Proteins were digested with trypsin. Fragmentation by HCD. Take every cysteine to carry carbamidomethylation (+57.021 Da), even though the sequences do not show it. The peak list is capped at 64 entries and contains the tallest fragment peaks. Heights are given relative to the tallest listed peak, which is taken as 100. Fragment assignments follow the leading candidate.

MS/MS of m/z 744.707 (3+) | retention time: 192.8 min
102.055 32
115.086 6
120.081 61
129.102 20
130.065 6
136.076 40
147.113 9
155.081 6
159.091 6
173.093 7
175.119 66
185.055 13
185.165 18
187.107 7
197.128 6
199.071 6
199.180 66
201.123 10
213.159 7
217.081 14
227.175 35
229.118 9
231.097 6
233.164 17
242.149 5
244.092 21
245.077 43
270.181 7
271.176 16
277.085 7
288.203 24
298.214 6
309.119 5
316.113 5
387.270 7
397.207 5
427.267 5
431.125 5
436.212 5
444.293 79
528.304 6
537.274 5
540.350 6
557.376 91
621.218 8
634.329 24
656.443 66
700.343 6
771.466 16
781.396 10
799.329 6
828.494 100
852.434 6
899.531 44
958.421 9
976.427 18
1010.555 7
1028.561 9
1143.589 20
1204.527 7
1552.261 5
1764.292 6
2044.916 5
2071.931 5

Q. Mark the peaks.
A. 102.055 (imm(E)); 155.081 (AT-18 internal); 173.093 (AT internal); 175.119 (y1); 185.165 (VI-28 internal); 199.180 (a2); 201.123 (LD-28 internal); 213.159 (VI internal); 217.081 (DE-28 internal); 227.175 (b2); 229.118 (LD internal); 231.097 (TE internal); 244.092 (AGD internal); 245.077 (DE internal); 270.181 (VIG internal); 271.176 (y2-17); 277.085 (M(+15.99)E internal); 288.203 (y2); 298.214 (b3); 316.113 (DEA internal); 387.270 (y3); 427.267 (y4-17); 444.293 (y4); 528.304 (b5); 540.350 (y5-17); 557.376 (y5); 656.443 (y6); 700.343 (b7); 771.466 (y7); 828.494 (y8); 899.531 (y9); 958.421 (b9-18); 976.427 (b9); 1010.555 (y10-18); 1028.561 (y10); 1143.589 (y11); 1204.527 (b11)

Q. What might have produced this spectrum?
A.
  ILATEGDM(+15.99)ELDEAGDVIGVLR | firm